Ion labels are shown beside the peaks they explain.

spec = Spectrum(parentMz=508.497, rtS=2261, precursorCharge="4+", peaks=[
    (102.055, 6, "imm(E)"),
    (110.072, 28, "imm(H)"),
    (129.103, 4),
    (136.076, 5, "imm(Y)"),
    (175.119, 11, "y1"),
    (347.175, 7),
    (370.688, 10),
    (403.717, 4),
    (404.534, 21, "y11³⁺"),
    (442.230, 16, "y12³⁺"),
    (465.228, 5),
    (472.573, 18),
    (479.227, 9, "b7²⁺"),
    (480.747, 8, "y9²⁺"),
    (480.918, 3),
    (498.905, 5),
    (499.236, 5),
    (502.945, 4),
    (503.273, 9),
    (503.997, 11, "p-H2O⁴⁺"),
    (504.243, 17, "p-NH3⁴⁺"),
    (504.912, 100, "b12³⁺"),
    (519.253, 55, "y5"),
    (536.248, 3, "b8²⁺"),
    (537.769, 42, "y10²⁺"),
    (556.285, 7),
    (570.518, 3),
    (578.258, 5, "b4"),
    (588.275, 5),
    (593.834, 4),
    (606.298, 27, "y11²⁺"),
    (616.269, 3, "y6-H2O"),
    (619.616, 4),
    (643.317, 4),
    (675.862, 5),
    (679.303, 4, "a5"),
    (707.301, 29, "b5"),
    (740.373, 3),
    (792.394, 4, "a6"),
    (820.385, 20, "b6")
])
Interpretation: YREEELHNLRGDGTGER
Certainty: 0.90
Next best: none in contention
Modified residues: none; Calculated monoisotopic mass: 2029.9566 Da; Cleavages seen: 7 of 16

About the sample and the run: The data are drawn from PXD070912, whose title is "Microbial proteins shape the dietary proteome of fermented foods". Recorded for this sample: material: tempeh; extract: SDS lysate, S-Trap tryptic peptides. Cleavage enzyme: trypsin. Instrument used: Orbitrap Exploris 480. Fragmentation used: HCD.